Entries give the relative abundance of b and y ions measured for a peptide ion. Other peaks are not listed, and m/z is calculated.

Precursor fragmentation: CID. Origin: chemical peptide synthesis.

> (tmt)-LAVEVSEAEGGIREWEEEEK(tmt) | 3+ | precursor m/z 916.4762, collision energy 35
-----
343.2543  188 = b1
376.2757  362 = y1
414.2914  145 = b2
446.7267  14 = y5++
505.3183  232 = y2
513.3598  145 = b3
634.3609  232 = y3
642.4024  304 = b4
682.3382  87 = y8++
738.8802  58 = y9++
741.4708  217 = b5
763.4035  333 = y4
767.3910  159 = y10++
770.9302  87 = b13++
795.9017  1000 = y11++
828.5028  116 = b6
835.4515  188 = b14++
860.4230  174 = y12++
892.4461  130 = y5
895.9415  739 = y13++
928.4912  101 = b15++
957.5454  159 = b7
960.4628  116 = y14++
993.0125  304 = b16++
1053.5131  304 = y16++
1057.5338  203 = b17++
1078.5254  130 = y6
1118.0344  362 = y17++
1122.0551  203 = b18++
1157.6251  275 = b9
1167.5686  290 = y18++
1207.5680  87 = y7
1214.6466  58 = b10
1271.6681  72 = b11
1363.6691  14 = y8
1384.7521  14 = b12
1476.7532  29 = y9
1590.7961  14 = y11
-----

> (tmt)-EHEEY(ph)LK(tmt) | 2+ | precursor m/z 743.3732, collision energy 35
-----
359.2128  1000 = b1
376.2757  480 = y1
377.6821  190 = b4++
489.3598  200 = y2
496.2717  380 = b2
499.1969  40 = b5++
555.7390  130 = b6++
564.2704  250 = y6++
625.3143  530 = b3
732.3895  200 = y3
754.3569  230 = b4
861.4321  110 = y4
990.4747  30 = y5
997.3865  120 = b5
1110.4706  390 = b6
1127.5336  530 = y6
-----

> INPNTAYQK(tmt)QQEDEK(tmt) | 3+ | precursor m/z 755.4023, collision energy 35
-----
376.2757  59 = y1
505.3183  118 = y2
620.3453  118 = y3
630.3509  59 = b9++
681.8851  235 = y7++
694.3802  59 = b10++
745.9144  118 = y8++
827.4460  471 = y9++
862.9646  294 = y10++
877.4465  118 = y5
913.4885  235 = y11++
970.5099  118 = y12++
1005.5050  59 = y6
1019.0363  1000 = y13++
-----

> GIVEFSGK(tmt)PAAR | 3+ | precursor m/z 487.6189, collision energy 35
-----
171.1128  30 = b2
175.1190  30 = y1
270.1812  50 = b3
386.2556  30 = y5++
399.2238  70 = b4
414.2459  690 = y4
458.2823  210 = y7++
524.3054  1000 = b8++
531.8165  290 = y8++
546.2922  60 = b5
596.3378  460 = y9++
608.3504  10 = b10++
633.3243  50 = b6
643.8690  40 = b11++
645.8720  280 = y10++
-----

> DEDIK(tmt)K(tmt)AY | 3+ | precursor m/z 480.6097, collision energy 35
-----
182.0812  213 = y1
245.0768  79 = b2
253.1183  157 = y2
305.6917  11 = y3++
360.1038  79 = b3
415.7265  360 = b5++
473.1878  112 = b4
540.8627  56 = y5++
594.3555  764 = b6++
598.3762  303 = y6++
610.3762  191 = y3
629.8740  1000 = b7++
-----

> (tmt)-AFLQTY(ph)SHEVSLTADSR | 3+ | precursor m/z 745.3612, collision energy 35
-----
262.1510  310 = y2
301.2073  30 = b1
331.6770  10 = y6++
375.1931  10 = y7++
377.1779  50 = y3
448.2757  90 = b2
489.2485  70 = y9++
549.2627  110 = y5
557.7780  60 = y10++
561.3598  60 = b3
601.2940  40 = y11++
629.2969  210 = b8++
662.3468  110 = y6
689.4184  160 = b4
693.8182  900 = b9++
722.8088  90 = y12++
749.3788  40 = y7
773.3327  60 = y13++
786.8685  80 = b11++
790.4661  50 = b5
837.3620  10 = y14++
843.4105  50 = b12++
848.4472  340 = y8
893.9040  80 = y15++
929.4529  80 = b14++
967.4382  40 = y16++
977.4898  360 = y9
986.9664  1000 = b15++
1030.4824  80 = b16++
1033.4957  70 = b6
1114.5487  50 = y10
1120.5277  80 = b7
1201.5808  30 = y11
1257.5867  20 = b8
1386.6293  10 = b9
1485.6976  10 = b10
-----